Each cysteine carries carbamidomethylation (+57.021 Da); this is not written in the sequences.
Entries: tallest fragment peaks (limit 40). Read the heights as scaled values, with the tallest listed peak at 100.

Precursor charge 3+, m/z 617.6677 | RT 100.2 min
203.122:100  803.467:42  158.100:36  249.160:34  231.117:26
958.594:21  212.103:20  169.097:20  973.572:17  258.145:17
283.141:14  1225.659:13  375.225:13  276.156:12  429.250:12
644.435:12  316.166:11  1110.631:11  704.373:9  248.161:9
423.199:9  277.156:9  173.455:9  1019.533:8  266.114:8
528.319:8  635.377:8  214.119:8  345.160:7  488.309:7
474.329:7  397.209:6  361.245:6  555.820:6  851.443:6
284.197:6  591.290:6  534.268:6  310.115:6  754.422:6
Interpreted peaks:
- 276.16: y2 +EK
- 375.23: y3 +V
- 488.31: y4 +L
- 635.38: y5 +F
- 803.47: y7 +PA
- 973.57: y9 +GL
- 1110.63: y10 +H
- 555.82: y10++
- 1225.66: y11 +N(+0.98)
- 231.12: b2 +MV
- 345.16: b3 +N
- 258.15: y2-H2O
- 203.12: a2
- 169.10: int PA
- 212.10: int NP
- 214.12: int VN
- 283.14: int NPA
- 310.12: int N(+0.98)HG
- 316.17: int PAF
- 397.21: int PAIN(+0.98)
- 423.20: int IN(+0.98)HG
- 429.25: int LPAF
- 528.32: int PAFLV
- 534.27: int PAIN(+0.98)H
- 591.29: int PAIN(+0.98)HG
Candidates, best first:
1. MVNPAIN(+0.98)HGLPAFLVEK (prob. 95%)
Calculated mass: 1849.9760 Da | Share of listed intensity explained: 68% | Backbone bonds with an ion: 10 of 16 | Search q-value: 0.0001 | Protein match: Histidine ammonia-lyase (hutH, D5RDU3) | Residues: 363-379 | Organism: Fusobacterium nucleatum | Measured neutral mass: 1849.981 Da | Order not fixed by the main ion series: M1-V2, P4-I6, G9-L10, P11-A12, E16-K17

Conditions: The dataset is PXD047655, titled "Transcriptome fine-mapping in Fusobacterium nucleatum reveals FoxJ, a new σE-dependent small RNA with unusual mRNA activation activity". This one is from Fusobacterium nucleatum subsp. nucleatum ATCC 23726. Protease: trypsin. Instrument used: Orbitrap Fusion. Fragmentation used: HCD.